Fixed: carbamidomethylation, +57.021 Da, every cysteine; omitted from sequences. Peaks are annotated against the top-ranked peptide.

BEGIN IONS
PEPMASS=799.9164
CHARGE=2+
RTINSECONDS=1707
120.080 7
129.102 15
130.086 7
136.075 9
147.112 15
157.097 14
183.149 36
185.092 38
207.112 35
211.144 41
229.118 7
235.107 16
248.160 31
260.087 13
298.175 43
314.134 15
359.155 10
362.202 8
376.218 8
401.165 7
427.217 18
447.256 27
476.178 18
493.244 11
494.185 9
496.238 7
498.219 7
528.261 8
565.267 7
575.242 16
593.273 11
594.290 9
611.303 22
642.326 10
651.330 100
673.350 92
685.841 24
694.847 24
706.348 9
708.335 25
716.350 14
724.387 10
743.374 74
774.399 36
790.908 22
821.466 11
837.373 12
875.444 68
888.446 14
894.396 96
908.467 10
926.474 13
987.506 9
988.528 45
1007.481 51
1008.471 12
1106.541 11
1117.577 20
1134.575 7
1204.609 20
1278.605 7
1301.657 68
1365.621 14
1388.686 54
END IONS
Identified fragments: y_12 2+ at 651.330; y_6 at 673.350; y_14 2+ at 743.374; y_8 at 875.444; y_12 at 1301.657; y_13 at 1388.686; y_9 at 988.528; b_3 at 298.175; b_2 at 211.144; PS internal at 185.092; y_7 at 774.399; a_2 at 183.149; y_2 at 248.160; y_4 at 447.256; y_13-H2O 2+ at 685.841; y_13 2+ at 694.847; precursor-H2O 2+ at 790.908; b_6 at 611.303; y_10 at 1117.577; y_11 at 1204.609; PSEL internal at 427.217; PSE internal at 314.134; y_1-H2O at 129.102; y_1 at 147.112; PS-CO internal at 157.097; b_9 at 926.474; b_7 at 724.387; y_12-H2O 2+ at 642.326; b_9-H2O at 908.467; y_11-NH3 2+ at 594.290; PSELT internal at 528.261; y_3 at 376.218; SPSE internal at 401.165; b_11-H2O at 1134.575; y_1-NH3 at 130.086; PSPSE internal at 498.219
Proposed peptide: LPSPSELTTPEAQTK, 0.99
Modified residues: none
Chemical formula: C69H115N17O26
Precursor mass error: -1.0 ppm
Intensity explained: 69%
Cleavages seen: 13 of 14
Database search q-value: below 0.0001

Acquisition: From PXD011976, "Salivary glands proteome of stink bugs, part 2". The sample derives from Nezara viridula. Salivary glands from four mature females dissected, crushed and sonicated in extraction buffer; reduced, alkylated, cleaned up with a 2D Clean-Up Kit, digested in solution with trypsin; LC-MS/MS on Q Exactive Plus, positive ion mode. Recorded for this sample: material: salivary glands; sex and stage: mature female; extract: soluble protein extract, trypsin digest. The proteins underwent trypsin digestion. Instrument | Q Exactive Plus.